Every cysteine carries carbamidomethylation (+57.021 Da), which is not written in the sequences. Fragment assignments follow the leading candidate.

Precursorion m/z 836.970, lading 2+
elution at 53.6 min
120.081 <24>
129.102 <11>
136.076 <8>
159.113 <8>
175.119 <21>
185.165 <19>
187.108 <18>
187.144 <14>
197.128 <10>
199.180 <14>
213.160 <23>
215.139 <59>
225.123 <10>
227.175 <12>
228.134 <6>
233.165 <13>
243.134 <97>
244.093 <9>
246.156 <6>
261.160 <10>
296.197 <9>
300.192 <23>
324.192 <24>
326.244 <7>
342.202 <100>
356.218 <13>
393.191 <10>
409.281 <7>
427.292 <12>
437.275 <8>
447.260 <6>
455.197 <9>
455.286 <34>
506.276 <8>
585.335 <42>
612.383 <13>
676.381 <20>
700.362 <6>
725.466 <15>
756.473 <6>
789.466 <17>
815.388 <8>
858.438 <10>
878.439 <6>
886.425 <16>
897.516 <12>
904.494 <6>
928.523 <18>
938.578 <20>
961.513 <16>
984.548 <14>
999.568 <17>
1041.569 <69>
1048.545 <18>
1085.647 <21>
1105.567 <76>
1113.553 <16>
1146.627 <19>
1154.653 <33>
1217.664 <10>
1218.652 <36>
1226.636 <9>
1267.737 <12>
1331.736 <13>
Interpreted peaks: y1 (175.12) | y2 (246.16) | y3 (393.19) | y4 (506.28) | y6 (676.38) | y7 (789.47) | y8 (904.49) | y9 (961.51) | y10 (1048.55) | y11 (1105.57) | y12 (1218.65) | y13 (1331.74) | b2 (243.13) | b3 (342.20) | b4 (455.29) | y6-CH4SO (612.38) | y7-CH4SO (725.47) | y9-CH4SO (897.52) | y10-CH4SO (984.55) | y11-CH4SO (1041.57) | y12-CH4SO (1154.65) | y13-CH4SO (1267.74) | b2-H2O (225.12) | b3-H2O (324.19) | b4-H2O (437.28) | a2 (215.14) | a4 (427.29) | int(IV-CO) (185.17) | int(IL-CO) (199.18) | int(IV) (213.16) | int(IL) (227.18) | int(IVI) (326.24)
Possible identities:
1. EIVILGSGDIGLIM(ox)AR (prob. 99%)
Formula: C73H129N19O23S | Calculated monoisotopic mass: 1671.9229 Da | Matched intensity: 66% | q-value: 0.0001 | From protein: FAD-dependent pyridine nucleotide-disulfide oxidoreductase (TEPIRE1_0626, F4LVR4) | Protein positions: 156-171 | Species: Tepidanaerobacter acetatoxydans | Measured neutral mass: 1671.925 Da

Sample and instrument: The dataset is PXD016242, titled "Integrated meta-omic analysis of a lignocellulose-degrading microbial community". Recorded for this sample: organism: SEM1b microbial consortium (Ruminiclostridium thermocellum, Coprothermobacter proteolyticus, Methanothermobacter thermautotrophicus and others); material: cells from culture; medium: spruce cellulose medium; time: 23 h. Digestion was done with trypsin. Acquisition details: instrument Q Exactive, fragmentation HCD.